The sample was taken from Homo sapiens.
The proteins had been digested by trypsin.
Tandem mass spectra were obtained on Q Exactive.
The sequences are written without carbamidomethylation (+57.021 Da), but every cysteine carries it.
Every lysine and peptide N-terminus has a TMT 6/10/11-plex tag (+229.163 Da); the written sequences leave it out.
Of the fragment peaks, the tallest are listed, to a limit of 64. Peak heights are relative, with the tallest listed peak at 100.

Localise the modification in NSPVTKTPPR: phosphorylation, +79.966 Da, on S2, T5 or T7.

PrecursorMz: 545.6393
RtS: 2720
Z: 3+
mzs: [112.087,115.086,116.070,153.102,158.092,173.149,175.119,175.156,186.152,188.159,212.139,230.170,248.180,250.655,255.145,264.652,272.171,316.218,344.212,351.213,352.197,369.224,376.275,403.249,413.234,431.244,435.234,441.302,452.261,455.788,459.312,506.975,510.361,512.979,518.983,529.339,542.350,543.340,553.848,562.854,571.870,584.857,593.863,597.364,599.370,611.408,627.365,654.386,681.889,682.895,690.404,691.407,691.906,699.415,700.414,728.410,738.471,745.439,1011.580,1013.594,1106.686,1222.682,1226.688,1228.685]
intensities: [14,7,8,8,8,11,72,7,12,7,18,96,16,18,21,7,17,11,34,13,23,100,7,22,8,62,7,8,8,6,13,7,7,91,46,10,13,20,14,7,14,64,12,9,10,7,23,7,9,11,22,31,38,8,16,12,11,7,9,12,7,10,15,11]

With the modification on T7 there is a fit to b6++ at 543.340 and b5 at 728.410; with it on T5 there is not. Ion evidence (b2 at 431.244, b6++ at 543.340 and b4 at 627.365) fits T7, not S2. The peptide is NSPVTKT[Phospho]PPR, with the modification on T7.

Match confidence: near certain
Peaks accounted for: 175.119: y1, 272.171: y2, 369.224: y3, 344.212: b1, 431.244: b2, 627.365: b4, 728.410: b5, 543.340: b6++, 158.092: y1-NH3, 255.145: y2-NH3, 351.213: y3-H2O, 352.197: y3-NH3, 452.261: y4-H3PO4, 455.788: y6-H3PO4++, 1106.686: y8-H3PO4, 553.848: y8-H3PO4++, 597.364: y9-H3PO4++, 413.234: b2-H2O, 584.857: b7-H3PO4++, 316.218: a1, 403.249: a2, 599.370: a4, 700.414: a5, 512.979: p-H3PO4+++, 441.302: int TK-H2O, 459.312: int TK, 112.087: immonium R-NH3, 230.170: whole tag